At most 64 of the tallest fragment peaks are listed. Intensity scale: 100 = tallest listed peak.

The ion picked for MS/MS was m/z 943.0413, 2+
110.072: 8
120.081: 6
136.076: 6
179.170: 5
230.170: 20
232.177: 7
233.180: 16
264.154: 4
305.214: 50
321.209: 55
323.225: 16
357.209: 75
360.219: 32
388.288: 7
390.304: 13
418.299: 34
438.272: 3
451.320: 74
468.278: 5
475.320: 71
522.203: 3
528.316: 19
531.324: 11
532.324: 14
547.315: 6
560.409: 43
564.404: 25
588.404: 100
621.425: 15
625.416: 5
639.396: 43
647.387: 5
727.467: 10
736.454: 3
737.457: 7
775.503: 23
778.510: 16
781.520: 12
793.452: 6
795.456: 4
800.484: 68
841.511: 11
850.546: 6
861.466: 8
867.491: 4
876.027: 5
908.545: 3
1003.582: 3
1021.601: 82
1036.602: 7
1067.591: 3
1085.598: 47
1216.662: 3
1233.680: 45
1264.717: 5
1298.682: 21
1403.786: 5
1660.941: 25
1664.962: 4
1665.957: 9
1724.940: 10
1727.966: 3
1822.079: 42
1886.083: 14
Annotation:
451.32: y1 +K(tmtpro)
564.40: y2 +I
727.47: y3 +Y
841.51: y4 +N
1085.60: y6 +PM(ox)
418.30: b1 +(tmtpro)-L
475.32: b2 +G
588.40: b3 +I
800.48: b5 +PD
1021.60: y6-CH4SO
1233.68: y8-CH4SO
1403.79: y10-CH4SO
390.30: a1
560.41: a3
522.20: int. PM(ox)NY
136.08: imm(Y)
305.21: intact tag
Peptide candidates:
1. (tmtpro)-LGIPDPM(ox)NYIK(tmtpro) 0.99
Chemical formula: C74[13C]14H143N15[15N]4O23S; Matched intensity: 52%; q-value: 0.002; Protein: E3 UFM1-protein ligase 1 (UFL1, A0A9F2R144); Location: 275-285; Observed mass: 1884.068 Da

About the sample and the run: Sample species: Python bivittatus. Recorded for this sample: material: heart ventricle tissue; mixed: pooled feeding timepoints (TMT multiplex). Digestion was done with trypsin. Data acquired on Q Exactive HF-X. The software merged each recognised isotope cluster into one peak at charge 1.